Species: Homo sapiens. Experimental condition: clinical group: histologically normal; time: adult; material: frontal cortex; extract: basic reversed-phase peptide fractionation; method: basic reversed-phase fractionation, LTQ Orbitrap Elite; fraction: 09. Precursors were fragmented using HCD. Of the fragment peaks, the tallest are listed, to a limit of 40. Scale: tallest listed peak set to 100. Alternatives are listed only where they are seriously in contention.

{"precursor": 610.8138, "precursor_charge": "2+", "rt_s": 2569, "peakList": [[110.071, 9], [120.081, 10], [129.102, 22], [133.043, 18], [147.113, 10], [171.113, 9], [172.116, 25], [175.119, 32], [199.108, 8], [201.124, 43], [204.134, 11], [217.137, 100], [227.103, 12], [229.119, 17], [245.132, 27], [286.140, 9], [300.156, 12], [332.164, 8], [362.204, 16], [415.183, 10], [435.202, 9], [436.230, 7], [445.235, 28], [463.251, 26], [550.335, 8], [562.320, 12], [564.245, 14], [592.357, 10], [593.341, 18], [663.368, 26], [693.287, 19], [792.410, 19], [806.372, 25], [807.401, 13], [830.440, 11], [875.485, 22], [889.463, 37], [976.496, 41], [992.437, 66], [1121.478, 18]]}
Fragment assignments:
129.102: y1-H2O
147.113: y1
199.108: int PE-CO
201.124: int IS
204.134: y2
217.137: a2
227.103: int PE
245.132: b2
332.164: b3
362.204: y4
415.183: int SPET
436.230: y9-H2O 2+
445.235: y9 2+
463.251: y5
562.320: y6
663.368: y7
792.410: y8
889.463: y9
976.496: y10
Match: MISPETVTGTGK
Probability: 99%
Also possible: none found
Formula: C51H89N13O19S
Mass error: +1.0 ppm
Share of listed intensity explained: 55%
Source protein: Microtubule-associated protein 4 (MAP4, P27816)